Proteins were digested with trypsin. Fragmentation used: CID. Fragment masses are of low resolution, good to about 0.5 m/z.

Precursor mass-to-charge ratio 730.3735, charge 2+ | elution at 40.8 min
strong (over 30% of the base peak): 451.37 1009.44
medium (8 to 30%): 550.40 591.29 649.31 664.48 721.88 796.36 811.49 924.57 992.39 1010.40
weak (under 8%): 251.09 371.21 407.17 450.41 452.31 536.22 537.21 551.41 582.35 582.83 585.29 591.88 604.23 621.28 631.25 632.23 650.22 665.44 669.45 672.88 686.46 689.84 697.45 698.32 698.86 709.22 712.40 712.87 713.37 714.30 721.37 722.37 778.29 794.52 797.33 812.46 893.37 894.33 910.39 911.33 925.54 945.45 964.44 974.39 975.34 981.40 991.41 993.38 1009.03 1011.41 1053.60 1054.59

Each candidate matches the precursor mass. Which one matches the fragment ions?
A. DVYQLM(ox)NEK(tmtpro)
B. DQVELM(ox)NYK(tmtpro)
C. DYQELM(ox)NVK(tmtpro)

Candidate C. Series b and y, matched ions: 3 for A, 4 for B and 14 for C.

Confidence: 99%
Annotated peaks: 407.17 b3, 451.37 y1, 452.31 y1 iso1, 536.22 b4, 537.21 b4 iso1, 550.40 y2, 551.41 y2 iso1, 582.35 y7-H2O++, 591.29 y7++, 649.31 b5, 650.22 b5 iso1, 664.48 y3, 665.44 y3 iso1, 721.37 precursor-H2O++, 796.36 b6, 797.33 b6 iso1, 811.49 y4, 812.46 y4 iso1, 893.37 b7-NH3, 894.33 b7-NH3 iso1, 910.39 b7, 911.33 b7 iso1, 924.57 y5, 925.54 y5 iso1, 991.41 b8-H2O, 992.39 b8-NH3, 993.38 b8-NH3 iso1, 1009.44 b8, 1010.40 b8 iso1, 1053.60 y6, 1054.59 y6 iso1